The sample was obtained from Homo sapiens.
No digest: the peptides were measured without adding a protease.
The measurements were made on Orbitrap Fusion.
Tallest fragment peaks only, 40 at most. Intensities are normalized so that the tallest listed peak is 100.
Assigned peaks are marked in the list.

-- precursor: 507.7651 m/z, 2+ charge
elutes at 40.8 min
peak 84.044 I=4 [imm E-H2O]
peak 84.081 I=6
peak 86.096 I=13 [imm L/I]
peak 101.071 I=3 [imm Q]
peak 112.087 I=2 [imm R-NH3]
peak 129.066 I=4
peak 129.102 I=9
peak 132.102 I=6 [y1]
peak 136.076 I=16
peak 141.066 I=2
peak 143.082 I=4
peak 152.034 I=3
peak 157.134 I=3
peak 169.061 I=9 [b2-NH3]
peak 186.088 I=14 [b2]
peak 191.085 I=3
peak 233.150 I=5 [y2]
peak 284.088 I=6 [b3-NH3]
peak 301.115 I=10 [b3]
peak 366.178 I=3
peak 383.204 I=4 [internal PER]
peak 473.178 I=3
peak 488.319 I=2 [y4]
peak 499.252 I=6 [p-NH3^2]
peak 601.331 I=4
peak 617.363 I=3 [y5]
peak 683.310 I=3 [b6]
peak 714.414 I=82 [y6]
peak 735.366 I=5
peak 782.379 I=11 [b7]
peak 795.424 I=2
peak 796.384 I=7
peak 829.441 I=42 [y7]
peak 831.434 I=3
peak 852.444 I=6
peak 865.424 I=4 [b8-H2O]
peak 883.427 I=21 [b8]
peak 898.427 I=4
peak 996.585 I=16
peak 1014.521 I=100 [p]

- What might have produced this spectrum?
  GQDPERVTL
Estimated probability: 99%
Next best: -

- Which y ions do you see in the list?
  y1, y2, y4, y5, y6 and y7.

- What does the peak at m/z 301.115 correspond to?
  m/z 301.115 is identified as b3, representing the first 3 residues (GQD), charge 1+.

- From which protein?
  Abscission/NoCut checkpoint regulator (ZFYVE19, Q96K21), residues 338 to 346.

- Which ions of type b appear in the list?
  b2, b3, b6, b7 and b8.